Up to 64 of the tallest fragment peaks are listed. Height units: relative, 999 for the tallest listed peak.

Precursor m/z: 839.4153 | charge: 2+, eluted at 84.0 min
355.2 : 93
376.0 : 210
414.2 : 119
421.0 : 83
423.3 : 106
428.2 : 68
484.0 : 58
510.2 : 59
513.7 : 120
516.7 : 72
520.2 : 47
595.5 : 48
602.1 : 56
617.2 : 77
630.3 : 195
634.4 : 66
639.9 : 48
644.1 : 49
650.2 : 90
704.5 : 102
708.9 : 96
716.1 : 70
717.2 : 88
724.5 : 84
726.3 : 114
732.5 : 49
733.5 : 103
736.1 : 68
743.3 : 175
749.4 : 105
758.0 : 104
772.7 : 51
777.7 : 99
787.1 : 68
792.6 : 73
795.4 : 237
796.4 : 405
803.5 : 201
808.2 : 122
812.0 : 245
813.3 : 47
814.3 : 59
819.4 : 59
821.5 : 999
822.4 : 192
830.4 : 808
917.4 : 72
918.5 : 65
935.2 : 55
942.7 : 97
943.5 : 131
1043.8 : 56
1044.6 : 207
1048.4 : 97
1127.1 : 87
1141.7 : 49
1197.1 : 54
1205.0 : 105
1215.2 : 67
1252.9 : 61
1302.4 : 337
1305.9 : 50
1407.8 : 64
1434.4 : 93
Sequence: DPYSGNTISLFQAMK(+6)
Confidence in the match: 99%
PTMs: a heavy SILAC label on K15
Chemical formula: C68[13C]6H114N18O24S
Calculated monoisotopic mass: 1676.8175 Da
Precursor error: -0.9 ppm
Bond coverage: 8 of 14
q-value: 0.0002
Taxon: Mus musculus
Observed mass: 1676.816 Da
Order taken from the database: D1-P2, S4-G5, I8-S9, F11-Q12, A13-K15
Identified fragments:
355.2: y3
376.0: b3
513.7: y9-18^2+
520.2: b5
617.2: b6-17
630.3: y5
717.2: b7-18
724.5: y13-18^2+
726.3: y6-17
733.5: y13^2+
743.3: y6
813.3: y7-17
917.4: b9-18
943.5: y8
1044.6: y9
1048.4: b10
1141.7: y10-17
1302.4: y12

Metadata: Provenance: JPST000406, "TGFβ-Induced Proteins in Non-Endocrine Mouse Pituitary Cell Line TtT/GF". Biological source: Mus musculus. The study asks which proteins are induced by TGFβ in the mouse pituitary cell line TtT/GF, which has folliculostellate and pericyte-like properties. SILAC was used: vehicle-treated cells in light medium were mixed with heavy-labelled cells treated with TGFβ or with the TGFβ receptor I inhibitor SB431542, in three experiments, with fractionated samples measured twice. Experimental condition: strain: TtT/GF; material: cultured cells; silac mix: vehicle (light) and TGFβ (heavy); fraction: fraction 7. Proteins were digested with trypsin. The peptides were measured on LTQ Orbitrap. The fragment scans are low resolution (about ±0.5 m/z).